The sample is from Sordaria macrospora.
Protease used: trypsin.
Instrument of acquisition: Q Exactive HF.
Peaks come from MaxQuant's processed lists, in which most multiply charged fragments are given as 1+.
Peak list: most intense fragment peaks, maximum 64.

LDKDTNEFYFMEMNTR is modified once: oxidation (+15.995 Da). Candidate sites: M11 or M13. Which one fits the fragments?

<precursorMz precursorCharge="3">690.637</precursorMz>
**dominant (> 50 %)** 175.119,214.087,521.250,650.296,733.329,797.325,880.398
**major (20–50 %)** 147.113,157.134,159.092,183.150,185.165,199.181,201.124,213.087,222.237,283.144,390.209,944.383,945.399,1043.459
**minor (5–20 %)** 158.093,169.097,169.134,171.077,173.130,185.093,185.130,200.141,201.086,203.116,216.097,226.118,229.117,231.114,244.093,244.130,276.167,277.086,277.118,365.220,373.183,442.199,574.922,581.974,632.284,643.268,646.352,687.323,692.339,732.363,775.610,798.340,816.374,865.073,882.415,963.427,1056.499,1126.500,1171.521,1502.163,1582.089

So it is M11: LDKDTNEFYFM[+15.9949]EMNTR. Placement on M11 fits y4 at 521.250 and y5 at 650.296; placement on M13 does not.

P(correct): 0.99
Interpreted peaks: y7-CH4SO (880.398); y5 (650.296); y1 (175.119); y4 (521.250); y6-CH4SO (733.329); y6 (797.325); y7 (944.383); y8-CH4SO (1043.459); y3 (390.209); a2 (201.124); b7 (816.374); y2 (276.167); b9 (1126.500); b2 (229.117); y5-H2O (632.284); b8 (963.427); b6 (687.323); y1-NH3 (158.093); y3-NH3 (373.183)